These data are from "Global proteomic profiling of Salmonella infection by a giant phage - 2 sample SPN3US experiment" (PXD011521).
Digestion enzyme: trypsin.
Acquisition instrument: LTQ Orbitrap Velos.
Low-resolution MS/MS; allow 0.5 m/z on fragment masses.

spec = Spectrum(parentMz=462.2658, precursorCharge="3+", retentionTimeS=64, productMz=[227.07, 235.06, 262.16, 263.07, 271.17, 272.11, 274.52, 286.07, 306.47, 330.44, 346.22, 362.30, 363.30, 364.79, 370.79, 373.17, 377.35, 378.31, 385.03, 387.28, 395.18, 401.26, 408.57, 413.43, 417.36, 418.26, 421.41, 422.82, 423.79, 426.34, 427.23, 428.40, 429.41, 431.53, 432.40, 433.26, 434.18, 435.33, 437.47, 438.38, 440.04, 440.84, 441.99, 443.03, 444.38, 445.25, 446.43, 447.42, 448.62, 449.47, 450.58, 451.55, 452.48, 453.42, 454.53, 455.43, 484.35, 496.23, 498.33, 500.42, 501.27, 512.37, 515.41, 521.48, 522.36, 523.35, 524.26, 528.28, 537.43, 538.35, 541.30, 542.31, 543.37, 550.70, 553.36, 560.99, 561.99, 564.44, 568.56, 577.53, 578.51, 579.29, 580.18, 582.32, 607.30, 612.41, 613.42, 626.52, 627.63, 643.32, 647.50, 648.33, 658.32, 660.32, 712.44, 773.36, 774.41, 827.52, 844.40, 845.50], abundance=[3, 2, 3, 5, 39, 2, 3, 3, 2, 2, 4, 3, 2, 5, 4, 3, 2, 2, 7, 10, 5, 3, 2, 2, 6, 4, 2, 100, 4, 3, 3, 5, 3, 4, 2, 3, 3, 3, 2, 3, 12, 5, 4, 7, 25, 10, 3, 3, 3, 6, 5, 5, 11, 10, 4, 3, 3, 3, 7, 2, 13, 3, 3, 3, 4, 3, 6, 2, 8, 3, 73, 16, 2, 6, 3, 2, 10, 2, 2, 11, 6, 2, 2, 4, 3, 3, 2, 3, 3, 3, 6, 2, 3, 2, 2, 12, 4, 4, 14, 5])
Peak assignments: 373.17 y3 +TPR, 444.38 y4 +A, 541.30 y5 +P, 271.17 y5(2+), 561.99 y11(2+), 263.07 b2 +YV, 433.26 b4 +VA, 660.32 b6 +LN, 773.36 b7 +L, 387.28 b7(2+), 844.40 b8 +A, 422.82 b8(2+), 445.25 y4 iso1, 542.31 y5 iso1, 774.41 b7 iso1, 845.50 b8 iso1
Best match: YVVALNLAPATPR
Est. probability: 99%
Runners-up: none in contention
PTMs: none
Calculated monoisotopic mass: 1383.7874 Da
Share of listed intensity explained: 50%
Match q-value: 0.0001
Observed mass: 1383.776 Da
Residues the ladder does not order: Y1-V2, V3-A4, L5-N6, T11-R13